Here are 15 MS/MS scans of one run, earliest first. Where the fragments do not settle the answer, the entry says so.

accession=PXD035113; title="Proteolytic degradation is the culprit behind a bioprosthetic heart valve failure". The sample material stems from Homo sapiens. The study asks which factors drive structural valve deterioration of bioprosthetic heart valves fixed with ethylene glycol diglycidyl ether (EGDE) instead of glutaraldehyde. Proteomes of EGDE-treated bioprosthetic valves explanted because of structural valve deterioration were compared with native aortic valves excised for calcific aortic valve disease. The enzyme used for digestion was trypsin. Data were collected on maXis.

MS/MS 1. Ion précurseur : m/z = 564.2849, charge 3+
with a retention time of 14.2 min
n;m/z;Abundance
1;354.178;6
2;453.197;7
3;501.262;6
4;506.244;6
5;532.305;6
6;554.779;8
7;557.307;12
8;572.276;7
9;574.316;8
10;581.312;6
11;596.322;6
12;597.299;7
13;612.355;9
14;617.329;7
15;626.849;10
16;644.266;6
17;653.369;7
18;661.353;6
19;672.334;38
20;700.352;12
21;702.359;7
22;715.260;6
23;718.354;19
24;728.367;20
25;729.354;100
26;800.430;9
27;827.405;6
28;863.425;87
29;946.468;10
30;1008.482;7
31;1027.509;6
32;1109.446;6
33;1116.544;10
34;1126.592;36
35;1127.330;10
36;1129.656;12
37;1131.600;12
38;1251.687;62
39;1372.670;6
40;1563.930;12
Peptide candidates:
1) LRTEGDGVYT(-h2o)LNNEK (35%)
2) none of these (65%)
Marked peaks:
- 501.262: y9-H2O++
- 557.307: b5+
- 617.329: y5+
- 672.334: b6+
- 729.354: b7+
- 863.425: y7+
- 1116.544: y10-H2O+

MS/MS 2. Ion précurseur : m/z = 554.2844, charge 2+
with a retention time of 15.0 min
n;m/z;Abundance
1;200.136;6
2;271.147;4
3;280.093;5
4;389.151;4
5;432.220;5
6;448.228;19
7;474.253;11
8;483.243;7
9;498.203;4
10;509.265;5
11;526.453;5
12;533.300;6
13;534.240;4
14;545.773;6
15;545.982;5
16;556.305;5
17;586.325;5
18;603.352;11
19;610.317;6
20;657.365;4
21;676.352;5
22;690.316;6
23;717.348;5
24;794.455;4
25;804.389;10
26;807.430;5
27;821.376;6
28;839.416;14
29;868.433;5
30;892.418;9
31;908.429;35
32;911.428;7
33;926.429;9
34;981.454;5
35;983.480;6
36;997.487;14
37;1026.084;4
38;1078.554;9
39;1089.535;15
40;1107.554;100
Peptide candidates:
1) KAS(-h2o)YLDC(cam)IR (75%)
2) none of these (25%)
Marked peaks:
- 200.136: b2+
- 432.220: b4+
- 448.228: y3+
- 545.773: parent-NH3++
- 676.352: y5+
- 839.416: y6+
- 908.429: y7+
- 1107.554: parent+

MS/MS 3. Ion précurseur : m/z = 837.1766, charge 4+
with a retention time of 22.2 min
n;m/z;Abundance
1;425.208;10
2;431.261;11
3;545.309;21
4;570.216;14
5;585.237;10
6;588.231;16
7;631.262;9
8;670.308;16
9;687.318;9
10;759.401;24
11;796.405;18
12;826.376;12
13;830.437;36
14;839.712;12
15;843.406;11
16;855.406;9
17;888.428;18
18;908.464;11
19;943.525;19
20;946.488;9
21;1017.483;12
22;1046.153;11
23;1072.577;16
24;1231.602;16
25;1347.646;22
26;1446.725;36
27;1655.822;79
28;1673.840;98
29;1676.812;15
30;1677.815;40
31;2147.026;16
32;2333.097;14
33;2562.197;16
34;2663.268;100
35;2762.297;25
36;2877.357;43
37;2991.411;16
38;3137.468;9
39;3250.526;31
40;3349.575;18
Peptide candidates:
1) (cam)-VWRMPLFEHYTRQVVDC(cam)QLADVNNIGK (10%)
2) VWRMPLFEH(cam)YTRQVVDC(cam)QLADVNNIGK (10%)
3) VWRMPLFE(cam)HYTRQVVDC(cam)QLADVNNIGK (5%)
4) none of these (75%)
The fragments leave the site open.
Marked peaks (best match):
- 431.261: y4+
- 545.309: y5+
- 759.401: y7+
- 830.437: y8+
- 943.525: y9+
- 1231.602: y11+
- 1655.822: b12-H2O+
- 1673.840: b12+

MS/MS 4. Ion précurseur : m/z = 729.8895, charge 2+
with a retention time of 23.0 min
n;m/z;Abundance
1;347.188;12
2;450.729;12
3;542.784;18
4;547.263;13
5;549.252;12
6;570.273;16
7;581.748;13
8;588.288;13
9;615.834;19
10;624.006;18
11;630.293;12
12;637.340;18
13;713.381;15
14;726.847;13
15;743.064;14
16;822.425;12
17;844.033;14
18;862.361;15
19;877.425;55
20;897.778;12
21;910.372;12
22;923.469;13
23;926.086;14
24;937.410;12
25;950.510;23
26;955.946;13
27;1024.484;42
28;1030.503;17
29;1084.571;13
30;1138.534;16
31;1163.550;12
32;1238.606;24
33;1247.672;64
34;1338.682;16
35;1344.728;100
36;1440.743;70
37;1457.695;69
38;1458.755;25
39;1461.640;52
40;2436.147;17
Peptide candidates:
1) NPPTVQNAYIVSR (50%)
2) none of these (50%)
Marked peaks:
- 615.834: y11-NH3++
- 637.340: b6+
- 822.425: b8+
- 950.510: y8+
- 1247.672: y11+
- 1344.728: y12+

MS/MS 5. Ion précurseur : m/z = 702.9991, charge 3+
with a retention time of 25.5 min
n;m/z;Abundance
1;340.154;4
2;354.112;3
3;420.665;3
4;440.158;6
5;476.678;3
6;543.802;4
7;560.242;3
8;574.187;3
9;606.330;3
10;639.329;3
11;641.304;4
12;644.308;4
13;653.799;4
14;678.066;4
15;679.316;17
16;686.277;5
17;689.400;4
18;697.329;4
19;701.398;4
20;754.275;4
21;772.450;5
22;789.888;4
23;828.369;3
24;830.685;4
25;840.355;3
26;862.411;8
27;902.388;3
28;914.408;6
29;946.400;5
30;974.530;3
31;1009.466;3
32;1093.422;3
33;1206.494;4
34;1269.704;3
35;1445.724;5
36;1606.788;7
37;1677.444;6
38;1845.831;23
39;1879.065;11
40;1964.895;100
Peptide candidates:
1) AAFT(-h2o)EC(cam)C(cam)QAADKAAC(cam)LLPK (25%)
2) AAFTE(-h2o)C(cam)C(cam)QAADKAAC(cam)LLPK (15%)
3) none of these (60%)
The fragments leave the site open.
Marked peaks (best match):
- 543.802: y10++
- 679.316: y18+++
- 697.329: parent-NH3+++
- 701.398: y6+
- 772.450: y7+
- 1009.466: y18-H2O++
- 1445.724: y13+
- 1845.831: b17-H2O+
- 1964.895: y17+

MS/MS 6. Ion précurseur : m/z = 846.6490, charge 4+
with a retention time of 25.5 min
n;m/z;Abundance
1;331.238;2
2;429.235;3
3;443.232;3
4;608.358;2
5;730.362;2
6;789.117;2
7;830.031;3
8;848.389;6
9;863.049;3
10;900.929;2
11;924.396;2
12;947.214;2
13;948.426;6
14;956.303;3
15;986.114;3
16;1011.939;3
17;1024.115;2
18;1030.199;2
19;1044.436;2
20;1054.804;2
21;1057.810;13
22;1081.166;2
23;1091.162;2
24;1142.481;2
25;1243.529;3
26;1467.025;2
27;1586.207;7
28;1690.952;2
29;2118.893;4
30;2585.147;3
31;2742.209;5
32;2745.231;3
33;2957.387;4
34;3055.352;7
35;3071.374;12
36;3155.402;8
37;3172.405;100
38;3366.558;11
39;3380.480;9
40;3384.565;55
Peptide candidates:
1) LVTDLTK(fo)VHTEC(cam)C(cam)HGDLLEC(cam)ADDRADLAK (25%)
2) LVTDLT(fo)KVHTEC(cam)C(cam)HGDLLEC(cam)ADDRADLAK (10%)
3) none of these (65%)
The fragments leave the site open.
Marked peaks (best match):
- 331.238: y3+
- 429.235: b4+
- 443.232: y8-H2O++
- 1024.115: y26+++
- 1057.810: y27+++
- 1243.529: y21++
- 1586.207: y27++
- 2118.893: y18+
- 2585.147: y22+

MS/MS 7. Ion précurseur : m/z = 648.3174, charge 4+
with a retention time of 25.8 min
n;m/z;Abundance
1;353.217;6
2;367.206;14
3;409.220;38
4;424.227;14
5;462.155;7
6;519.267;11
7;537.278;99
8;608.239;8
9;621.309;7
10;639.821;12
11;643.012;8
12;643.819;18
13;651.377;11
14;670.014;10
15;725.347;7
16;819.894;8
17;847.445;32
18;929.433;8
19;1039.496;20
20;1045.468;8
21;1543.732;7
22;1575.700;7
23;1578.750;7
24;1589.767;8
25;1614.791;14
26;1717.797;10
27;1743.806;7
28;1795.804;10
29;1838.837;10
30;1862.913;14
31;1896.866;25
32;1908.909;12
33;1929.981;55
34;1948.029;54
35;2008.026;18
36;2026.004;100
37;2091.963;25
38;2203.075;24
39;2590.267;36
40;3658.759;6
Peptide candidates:
1) EKLQEEMLQREEAENT(-h2o)LQSFR (40%)
2) none of these (60%)
Marked peaks:
- 353.217: b3-H2O+
- 367.206: y6++
- 409.220: y3+
- 424.227: y7++
- 519.267: y4-H2O+
- 537.278: y4+
- 643.819: parent-H2O++++
- 847.445: y7+
- 929.433: b15++
- 1543.732: b12+
- 1589.767: y13+
- 1614.791: b13+
- 1743.806: b14+
- 2091.963: y17+
- 2590.267: parent+

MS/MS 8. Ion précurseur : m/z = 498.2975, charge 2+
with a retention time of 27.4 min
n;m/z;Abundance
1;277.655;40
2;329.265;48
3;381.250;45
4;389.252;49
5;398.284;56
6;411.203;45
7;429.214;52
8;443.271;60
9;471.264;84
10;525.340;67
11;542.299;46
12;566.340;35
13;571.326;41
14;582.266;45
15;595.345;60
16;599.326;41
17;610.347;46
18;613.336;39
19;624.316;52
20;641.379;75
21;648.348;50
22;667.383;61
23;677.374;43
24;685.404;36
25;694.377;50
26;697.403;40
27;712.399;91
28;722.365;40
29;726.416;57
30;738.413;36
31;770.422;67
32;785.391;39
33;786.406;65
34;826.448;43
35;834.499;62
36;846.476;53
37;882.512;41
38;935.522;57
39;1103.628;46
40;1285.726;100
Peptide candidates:
1) AVILGPPGSGK (80%)
2) none of these (20%)
Marked peaks:
- 542.299: y6+
- 599.326: y7+
- 694.377: y8-H2O+
- 712.399: y8+

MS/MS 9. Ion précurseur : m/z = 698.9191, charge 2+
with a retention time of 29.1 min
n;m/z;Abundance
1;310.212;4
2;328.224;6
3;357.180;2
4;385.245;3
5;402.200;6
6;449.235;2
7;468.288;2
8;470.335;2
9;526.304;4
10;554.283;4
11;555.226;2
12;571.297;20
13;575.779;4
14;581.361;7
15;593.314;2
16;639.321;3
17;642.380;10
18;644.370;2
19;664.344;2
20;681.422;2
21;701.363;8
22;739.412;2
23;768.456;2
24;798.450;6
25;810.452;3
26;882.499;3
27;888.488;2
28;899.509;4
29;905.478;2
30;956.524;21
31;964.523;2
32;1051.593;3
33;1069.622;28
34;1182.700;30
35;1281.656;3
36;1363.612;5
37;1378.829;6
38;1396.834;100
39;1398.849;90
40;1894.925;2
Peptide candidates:
1) ITILGTVKPNANR (99%)
Modified residues: none | Cleavages seen: 7 of 12 | Order not fixed by the main ion series: V7-K8, P9-R13
Marked peaks:
- 310.212: b3-H2O+
- 328.224: b3+
- 385.245: internal TILG
- 526.304: y10-H2O++
- 571.297: y5+
- 581.361: b6-H2O+
- 642.380: y12++
- 798.450: y7+
- 899.509: y8+
- 956.524: y9+
- 1051.593: y10-H2O+
- 1069.622: y10+
- 1182.700: y11+
- 1396.834: parent+

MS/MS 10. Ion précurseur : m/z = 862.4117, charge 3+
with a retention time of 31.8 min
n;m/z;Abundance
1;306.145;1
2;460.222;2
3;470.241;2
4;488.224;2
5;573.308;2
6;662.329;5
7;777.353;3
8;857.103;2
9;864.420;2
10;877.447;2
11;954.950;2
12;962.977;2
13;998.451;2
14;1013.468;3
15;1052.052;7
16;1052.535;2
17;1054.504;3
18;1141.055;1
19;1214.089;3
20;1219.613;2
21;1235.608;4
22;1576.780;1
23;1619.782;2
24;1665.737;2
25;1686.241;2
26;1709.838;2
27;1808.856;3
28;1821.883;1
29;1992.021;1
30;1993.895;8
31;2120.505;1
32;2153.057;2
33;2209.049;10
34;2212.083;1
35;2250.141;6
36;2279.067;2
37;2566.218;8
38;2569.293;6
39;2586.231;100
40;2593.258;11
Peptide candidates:
1) (carb)-GAFASLSELHC(cam)DKLHVDPENFR (35%)
2) none of these (65%)
Marked peaks:
- 662.329: y5+
- 777.353: y6+
- 954.950: y15++
- 998.451: y16++
- 1013.468: y8+
- 1709.838: b15+
- 1808.856: b16+

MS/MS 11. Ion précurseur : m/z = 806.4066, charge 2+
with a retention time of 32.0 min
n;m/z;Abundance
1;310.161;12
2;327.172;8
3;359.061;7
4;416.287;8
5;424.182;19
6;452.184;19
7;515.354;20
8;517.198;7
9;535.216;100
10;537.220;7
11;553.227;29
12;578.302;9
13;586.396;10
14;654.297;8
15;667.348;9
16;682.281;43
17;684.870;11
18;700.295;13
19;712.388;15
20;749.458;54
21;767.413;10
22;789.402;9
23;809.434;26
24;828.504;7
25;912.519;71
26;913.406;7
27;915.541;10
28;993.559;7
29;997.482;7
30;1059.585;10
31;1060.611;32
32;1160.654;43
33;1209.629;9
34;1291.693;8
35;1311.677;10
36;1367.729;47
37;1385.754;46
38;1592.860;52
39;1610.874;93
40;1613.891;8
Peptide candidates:
1) ED(-h2o)PQTFYYAVAVVK (45%)
2) E(-h2o)DPQTFYYAVAVVK (40%)
3) none of these (15%)
The fragments leave the site open.
Marked peaks (best match):
- 416.287: y4+
- 424.182: a4+
- 452.184: b4+
- 515.354: y5+
- 535.216: b5-H2O+
- 553.227: b5+
- 586.396: y6+
- 682.281: b6-H2O+
- 684.870: y12-NH3++
- 700.295: b6+
- 749.458: y7+
- 912.519: y8+
- 1059.585: y9+
- 1160.654: y10+
- 1367.729: y12-H2O+
- 1385.754: y12+

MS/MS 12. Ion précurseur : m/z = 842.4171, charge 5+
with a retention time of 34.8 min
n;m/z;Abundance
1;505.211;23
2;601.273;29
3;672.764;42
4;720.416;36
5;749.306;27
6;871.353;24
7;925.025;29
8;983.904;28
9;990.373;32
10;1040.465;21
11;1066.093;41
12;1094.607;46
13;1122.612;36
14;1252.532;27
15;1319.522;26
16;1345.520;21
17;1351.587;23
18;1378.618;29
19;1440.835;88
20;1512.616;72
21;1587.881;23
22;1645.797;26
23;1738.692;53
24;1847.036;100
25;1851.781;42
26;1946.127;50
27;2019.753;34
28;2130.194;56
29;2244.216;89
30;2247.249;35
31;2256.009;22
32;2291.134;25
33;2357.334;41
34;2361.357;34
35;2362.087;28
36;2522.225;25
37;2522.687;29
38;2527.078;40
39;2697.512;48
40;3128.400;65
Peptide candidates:
1) SC(cam)DKTHTC(cam)PPC(cam)PAPELLGGPSVFLFPPKPKDTLM(cam)ISR (15%)
2) SC(cam)DKTHTC(cam)PPC(cam)PAPELLGGPSVFLFPPKPK(cam)DTLMISR (5%)
3) SC(cam)DKTHTC(cam)PPC(cam)PAPELLGGPSVFLFPPK(cam)PKDTLMISR (5%)
4) none of these (75%)
The fragments leave the site open.
Marked peaks (best match):
- 505.211: internal C(cam)DKT
- 672.764: b11++
- 720.416: y12++
- 990.373: b8+
- 1122.612: y20++
- 1512.616: b13+
- 1738.692: b15+
- 1847.036: y15+
- 1851.781: b16+
- 1946.127: y16+
- 2130.194: y18+
- 2244.216: y20+
- 2357.334: y21+
- 2362.087: b22+

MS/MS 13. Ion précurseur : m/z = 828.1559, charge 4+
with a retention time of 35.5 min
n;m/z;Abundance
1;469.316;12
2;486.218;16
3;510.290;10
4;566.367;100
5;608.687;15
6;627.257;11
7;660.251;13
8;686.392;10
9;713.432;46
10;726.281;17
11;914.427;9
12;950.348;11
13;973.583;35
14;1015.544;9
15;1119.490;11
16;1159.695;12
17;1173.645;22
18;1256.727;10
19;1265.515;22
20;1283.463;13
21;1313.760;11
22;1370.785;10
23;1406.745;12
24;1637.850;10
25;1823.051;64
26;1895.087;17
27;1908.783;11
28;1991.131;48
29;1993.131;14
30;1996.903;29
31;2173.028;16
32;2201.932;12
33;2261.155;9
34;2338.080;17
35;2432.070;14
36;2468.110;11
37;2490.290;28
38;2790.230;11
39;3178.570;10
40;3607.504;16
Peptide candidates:
1) SC(triox)DTPPPC(cam)PRC(cam)PAPELLGGPSVFLFPPKPK (35%)
2) none of these (65%)
Marked peaks:
- 469.316: y4+
- 510.290: internal PELLG
- 566.367: y5+
- 660.251: b11++
- 713.432: y6+
- 973.583: y8+
- 1119.490: b21++
- 1159.695: y10+
- 1256.727: y11+
- 1313.760: y12+
- 1370.785: y13+
- 1823.051: y17+
- 1991.131: y19+

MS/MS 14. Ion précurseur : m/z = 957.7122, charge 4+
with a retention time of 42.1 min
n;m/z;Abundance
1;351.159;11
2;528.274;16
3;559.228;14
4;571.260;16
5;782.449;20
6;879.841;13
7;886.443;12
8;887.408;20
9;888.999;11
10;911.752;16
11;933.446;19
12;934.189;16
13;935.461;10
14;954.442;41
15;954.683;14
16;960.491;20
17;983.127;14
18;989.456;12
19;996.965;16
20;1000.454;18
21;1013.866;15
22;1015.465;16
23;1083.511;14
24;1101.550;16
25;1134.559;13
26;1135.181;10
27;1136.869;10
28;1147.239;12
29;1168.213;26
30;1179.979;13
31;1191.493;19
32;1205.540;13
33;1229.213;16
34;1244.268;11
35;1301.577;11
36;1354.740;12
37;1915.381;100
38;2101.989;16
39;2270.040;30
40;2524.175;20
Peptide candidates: not identified

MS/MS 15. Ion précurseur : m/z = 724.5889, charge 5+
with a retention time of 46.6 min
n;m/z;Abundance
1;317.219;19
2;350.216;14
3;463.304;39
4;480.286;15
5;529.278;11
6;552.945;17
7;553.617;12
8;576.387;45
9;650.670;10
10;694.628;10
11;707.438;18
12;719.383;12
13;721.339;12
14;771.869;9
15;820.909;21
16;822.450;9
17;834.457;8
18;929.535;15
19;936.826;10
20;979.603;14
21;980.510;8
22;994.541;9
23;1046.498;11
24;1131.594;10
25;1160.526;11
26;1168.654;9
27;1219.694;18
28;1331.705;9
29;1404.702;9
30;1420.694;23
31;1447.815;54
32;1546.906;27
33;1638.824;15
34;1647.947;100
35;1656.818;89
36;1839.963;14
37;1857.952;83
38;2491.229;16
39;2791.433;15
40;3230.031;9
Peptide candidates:
1) HVIILMTDGLH(cam)NMGGDPITVIDEIRDLLYIGK (15%)
2) HVIILMTD(cam)GLHNMGGDPITVIDEIRDLLYIGK (10%)
3) HVIILMTDGLHNM(cam)GGDPITVIDEIRDLLYIGK (10%)
4) HVIILMTDGLHNMGGD(cam)PITVIDEIRDLLYIGK (5%)
5) none of these (60%)
The fragments leave the site open.
Marked peaks (best match):
- 317.219: y3+
- 350.216: b3+
- 463.304: b4+
- 480.286: y4+
- 576.387: b5+
- 707.438: b6+
- 929.535: y16++
- 980.510: b9+
- 1219.694: y10+
- 1447.815: y12+
- 1546.906: y13+
- 1647.947: y14+